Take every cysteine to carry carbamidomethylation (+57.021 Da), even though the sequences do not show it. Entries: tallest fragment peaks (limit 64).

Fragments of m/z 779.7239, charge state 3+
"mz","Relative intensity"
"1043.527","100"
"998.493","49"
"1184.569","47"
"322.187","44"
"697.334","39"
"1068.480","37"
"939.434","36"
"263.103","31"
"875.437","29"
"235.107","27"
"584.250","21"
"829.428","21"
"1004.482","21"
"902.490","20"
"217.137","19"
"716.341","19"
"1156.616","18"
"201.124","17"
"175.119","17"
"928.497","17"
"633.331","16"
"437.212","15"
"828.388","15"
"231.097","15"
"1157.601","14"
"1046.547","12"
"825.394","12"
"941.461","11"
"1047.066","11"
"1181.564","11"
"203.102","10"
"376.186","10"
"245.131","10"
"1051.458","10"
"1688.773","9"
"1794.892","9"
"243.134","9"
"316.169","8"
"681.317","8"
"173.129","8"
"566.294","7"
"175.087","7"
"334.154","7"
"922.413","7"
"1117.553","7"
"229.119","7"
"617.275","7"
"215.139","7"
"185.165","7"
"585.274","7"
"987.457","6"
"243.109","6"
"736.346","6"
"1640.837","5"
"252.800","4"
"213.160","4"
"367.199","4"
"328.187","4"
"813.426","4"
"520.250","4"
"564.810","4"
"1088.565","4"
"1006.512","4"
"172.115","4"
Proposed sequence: TEEEKVIVDILENQLM[+15.9949]DFR (confidence 0.99)
Molecular formula: C101H165N25O36S
Error: -3.0 ppm
Bond coverage: 15 of 18
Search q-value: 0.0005
Protein: glutathione transferase (NEMVEDRAFT_v1g184426, A7S183)
Protein positions: 88-106
Taxon: Nematostella vectensis
Assigned peaks:
175.12 y1
185.17 int VI-CO
201.12 int DI-CO
203.10 a2
213.16 int VI
215.14 int LE-CO
229.12 int DI
231.10 b2
235.11 int DF-CO
243.11 int NQ
243.13 int LE
263.10 int DF
322.19 y2
328.19 int IVD
437.21 y3
520.25 y4-CH4SO
584.25 y4
617.28 b5
633.33 y5-CH4SO
697.33 y5
716.34 b6
825.39 y6
829.43 b7
875.44 y7-CH4SO
922.41 y7-NH3
928.50 b8
939.43 y7
1004.48 y8-CH4SO
1043.53 b9
1051.46 y8-NH3
1068.48 y8
1156.62 b10
1181.56 y9
1640.84 b14

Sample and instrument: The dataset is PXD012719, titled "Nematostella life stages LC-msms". The sample was taken from Nematostella vectensis. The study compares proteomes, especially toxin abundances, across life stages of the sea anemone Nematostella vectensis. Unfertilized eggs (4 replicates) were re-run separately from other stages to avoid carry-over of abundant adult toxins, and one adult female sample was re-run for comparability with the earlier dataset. Digest: trypsin. These spectra were measured on Q Exactive. Note that fragments of known charge are reported as if singly charged.